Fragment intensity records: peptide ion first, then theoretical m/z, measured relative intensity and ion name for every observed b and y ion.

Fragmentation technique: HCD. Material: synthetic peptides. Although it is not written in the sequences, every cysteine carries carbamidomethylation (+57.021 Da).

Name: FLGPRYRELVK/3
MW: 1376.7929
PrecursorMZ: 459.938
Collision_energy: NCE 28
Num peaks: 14
147.113 12 y1
246.181 1 y2
261.160 5 b2
318.181 1 b3
404.240 1 y6^2
445.753 2 b7^2
510.275 9 b8^2
530.817 4 y8^2
559.327 100 y9^2
566.817 26 b9^2
615.870 61 y10^2
616.351 81 b10^2
807.472 1 y6
1132.626 1 b9

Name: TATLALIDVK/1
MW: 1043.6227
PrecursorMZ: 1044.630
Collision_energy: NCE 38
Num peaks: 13
147.113 50 y1
173.092 64 b2
246.181 81 y2
274.140 100 b3
361.208 49 y3
387.224 51 b4
458.261 87 b5
474.292 32 y4
571.345 22 b6
587.376 17 y5
658.413 9 y6
771.497 4 y7
872.545 3 y8

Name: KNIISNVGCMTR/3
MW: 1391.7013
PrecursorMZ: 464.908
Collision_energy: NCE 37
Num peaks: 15
175.119 38 y1
204.107 1 y3^2
243.145 5 b2
276.167 14 y2
284.123 3 y4^2
356.229 20 b3
407.207 34 y3
469.313 13 b4
556.345 5 b5
567.238 32 y4
624.259 100 y5
670.388 16 b6
723.328 9 y6
837.371 1 y7
924.403 1 y8

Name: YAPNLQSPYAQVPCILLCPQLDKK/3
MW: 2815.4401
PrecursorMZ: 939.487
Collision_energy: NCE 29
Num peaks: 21
147.113 13 y1
235.108 23 b2
275.208 19 y2
332.160 12 b3
390.235 10 y3
444.734 13 y7^2
559.287 44 b5
687.346 14 b6
728.430 61 y6
742.902 96 y12^2
774.378 27 b7
792.436 11 y13^2
871.431 26 b8
888.461 66 y7
1001.545 44 y8
1022.042 30 y17^2
1065.558 19 y18^2
1114.629 36 y9
1227.713 18 y10
1233.590 16 b11
1484.796 100 y12

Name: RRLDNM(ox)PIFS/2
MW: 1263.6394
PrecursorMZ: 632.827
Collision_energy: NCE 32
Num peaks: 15
106.050 6 y1
253.118 45 y2
313.210 11 b2
328.185 13 b5^2
401.703 28 b6^2
426.294 4 b3
450.229 24 b7^2
463.255 54 y4
506.771 69 b8^2
541.320 100 b4
580.306 51 b9^2
655.363 12 b5
724.333 7 y6
802.399 8 b6
1012.536 3 b8

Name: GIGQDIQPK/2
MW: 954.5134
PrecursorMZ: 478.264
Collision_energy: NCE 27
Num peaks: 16
147.113 6 y1
171.113 24 b2
228.134 4 b3
244.166 35 y2
356.193 2 b4
364.701 2 y6^2
372.224 7 y3
393.211 3 y7^2
449.753 3 y8^2
471.220 2 b5
485.308 8 y4
584.304 2 b6
600.335 26 y5
712.362 5 b7
728.394 7 y6
785.415 100 y7

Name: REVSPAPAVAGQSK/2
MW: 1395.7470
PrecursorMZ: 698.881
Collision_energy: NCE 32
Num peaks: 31
147.113 23 y1
234.145 85 y2
286.151 8 b2
362.203 16 y3
369.201 21 b7^2
385.219 10 b3
404.719 34 b8^2
419.225 67 y4
454.253 48 b9^2
472.251 31 b4
489.772 22 b10^2
490.262 86 y5
518.283 7 b11^2
582.312 2 b12^2
589.330 19 y6
625.828 11 b13^2
640.341 100 b6
660.367 6 y7
737.394 4 b7
757.420 48 y8
808.431 65 b8
828.457 4 y9
907.500 83 b9
925.510 18 y10
978.537 57 b10
1012.542 8 y11
1035.558 49 b11
1111.611 3 y12
1163.617 55 b12
1240.653 5 y13
1250.649 23 b13

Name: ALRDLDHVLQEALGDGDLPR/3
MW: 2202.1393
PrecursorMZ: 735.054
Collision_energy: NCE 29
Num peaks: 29
175.119 5 y1
272.172 13 y2
341.230 3 b3
385.256 28 y3
411.217 95 b7^2
460.751 82 b8^2
517.293 43 b9^2
557.304 34 y5
569.341 3 b5
581.322 47 b10^2
645.844 71 b11^2
672.331 17 y6
681.362 86 b12^2
684.367 26 b6
729.353 100 y7
737.904 18 b13^2
760.397 4 y14^2
766.415 8 b14^2
821.426 34 b7
823.928 8 b15^2
842.437 49 y8
874.452 4 y16^2
909.953 8 b17^2
913.474 43 y9
920.495 24 b8
1033.579 15 b9
1042.516 35 y10
1170.575 34 y11
1283.659 24 y12

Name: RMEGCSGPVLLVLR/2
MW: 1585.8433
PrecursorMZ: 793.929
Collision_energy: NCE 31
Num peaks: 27
175.119 100 y1
288.149 7 b2
288.203 11 y2
387.271 7 y3
417.191 48 b3
438.179 6 b8^2
474.213 8 b4
487.713 20 b9^2
500.355 7 y4
544.255 48 b10^2
600.797 29 b11^2
613.440 4 y5
634.244 6 b5
650.331 12 b12^2
721.276 8 b6
778.297 16 b7
809.561 12 y7
866.582 16 y8
953.614 9 y9
974.418 31 b9
1087.502 30 b10
1113.645 7 y10
1170.666 45 y11
1200.586 28 b11
1299.709 33 y12
1412.739 33 b13
1430.749 26 y13

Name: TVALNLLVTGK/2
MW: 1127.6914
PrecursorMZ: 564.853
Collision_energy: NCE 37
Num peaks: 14
147.113 8 y1
201.123 100 b2
204.134 21 y2
272.160 35 b3
305.182 62 y3
385.245 3 b4
404.250 45 y4
517.334 27 y5
612.372 2 b6
630.419 17 y6
725.456 2 b7
744.461 31 y7
857.545 16 y8
928.583 50 y9

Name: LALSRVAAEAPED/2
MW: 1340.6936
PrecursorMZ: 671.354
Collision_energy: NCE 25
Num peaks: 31
134.045 1 y1
185.128 3 b2
263.087 2 y2
298.213 1 b3
356.229 1 b7^2
360.140 100 y3
385.245 1 b4
391.748 1 b8^2
431.177 22 y4
456.269 4 b9^2
491.788 6 b10^2
522.751 1 y10^2
540.314 3 b11^2
541.346 2 b5
560.220 2 y5
579.293 1 y11^2
604.835 2 b12^2
614.812 1 y12^2
631.257 3 y6
640.414 2 b6
702.294 1 y7
711.451 7 b7
782.488 6 b8
801.362 1 y8
911.531 19 b9
957.464 1 y9
982.568 58 b10
1044.496 1 y10
1157.580 1 y11
1208.663 1 b12
1228.617 1 y12

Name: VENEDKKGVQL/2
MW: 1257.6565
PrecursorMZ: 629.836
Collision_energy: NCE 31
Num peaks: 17
132.102 16 y1
229.118 91 b2
260.160 34 y2
343.161 15 b3
472.204 8 b4
515.780 100 y9^2
544.345 29 y5
564.288 23 b10^2
580.301 93 y10^2
587.231 13 b5
672.440 35 y6
787.467 37 y7
900.442 27 b8
916.510 25 y8
999.511 36 b9
1030.553 83 y9
1159.595 10 y10

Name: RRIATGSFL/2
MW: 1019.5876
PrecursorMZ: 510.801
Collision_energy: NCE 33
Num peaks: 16
132.102 72 y1
249.169 8 b4^2
279.170 91 y2
299.693 19 b5^2
313.210 12 b2
328.204 13 b6^2
371.720 78 b7^2
432.751 7 y8^2
445.254 100 b8^2
497.331 5 b4
524.271 5 y5
655.400 13 b6
708.393 28 y7
742.432 18 b7
864.494 13 y8
889.500 13 b8

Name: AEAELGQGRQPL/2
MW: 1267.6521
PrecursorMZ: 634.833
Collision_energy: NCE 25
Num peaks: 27
132.102 2 y1
201.087 40 b2
229.155 80 y2
272.124 23 b3
349.701 1 y6^2
357.213 5 y3
378.212 1 y7^2
401.167 39 b4
434.754 7 y8^2
456.730 2 b9^2
499.275 5 y9^2
513.314 7 y4
514.251 25 b5
520.760 15 b10^2
534.793 24 y10^2
569.286 8 b11^2
570.336 41 y5
571.272 5 b6
599.315 2 y11^2
698.394 19 y6
699.331 7 b7
755.416 100 y7
868.500 40 y8
912.453 12 b9
997.543 13 y9
1040.512 55 b10
1068.580 15 y10